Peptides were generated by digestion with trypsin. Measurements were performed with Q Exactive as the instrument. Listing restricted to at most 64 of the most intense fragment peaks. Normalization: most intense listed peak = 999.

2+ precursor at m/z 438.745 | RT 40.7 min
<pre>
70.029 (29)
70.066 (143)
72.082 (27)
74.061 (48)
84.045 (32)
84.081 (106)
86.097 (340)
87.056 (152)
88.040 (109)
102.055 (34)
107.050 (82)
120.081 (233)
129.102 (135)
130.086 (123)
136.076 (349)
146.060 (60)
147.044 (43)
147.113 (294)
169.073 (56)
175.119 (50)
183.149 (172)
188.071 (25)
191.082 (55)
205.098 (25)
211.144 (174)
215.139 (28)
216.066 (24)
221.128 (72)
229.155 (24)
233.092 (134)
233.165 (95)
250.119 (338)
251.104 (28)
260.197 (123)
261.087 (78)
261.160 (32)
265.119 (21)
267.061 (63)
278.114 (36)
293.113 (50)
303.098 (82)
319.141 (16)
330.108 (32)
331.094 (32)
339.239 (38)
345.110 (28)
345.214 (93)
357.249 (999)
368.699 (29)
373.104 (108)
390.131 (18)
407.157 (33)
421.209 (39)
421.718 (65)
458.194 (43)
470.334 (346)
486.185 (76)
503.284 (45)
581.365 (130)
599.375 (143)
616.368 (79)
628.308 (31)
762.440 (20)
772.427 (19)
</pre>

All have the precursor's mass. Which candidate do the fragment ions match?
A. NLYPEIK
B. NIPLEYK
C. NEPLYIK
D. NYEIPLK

Option: D; peptide: NYEIPLK.

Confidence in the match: secure
Ion assignments:
| m/z | ion |
|---|---|
| 70.066 | Imm-P |
| 84.045 | Imm-E-H2O |
| 84.081 | Imm-K-NH3 |
| 86.097 | Imm-L/I |
| 87.056 | a1 |
| 102.055 | Imm-E |
| 129.102 | y1-H2O |
| 130.086 | y1-NH3 |
| 136.076 | Imm-Y |
| 147.113 | y1 |
| 183.149 | int(IP-CO) |
| 211.144 | int(IP) |
| 250.119 | a2 |
| 260.197 | y2 |
| 261.087 | b2-NH3 |
| 265.119 | int(YE-CO) |
| 278.114 | b2 |
| 293.113 | int(YE) |
| 339.239 | y3-H2O |
| 357.249 | y3 |
| 390.131 | b3-NH3 |
| 407.157 | b3 |
| 470.334 | y4 |
| 581.365 | y5-H2O |
| 599.375 | y5 |
| 762.440 | y6 |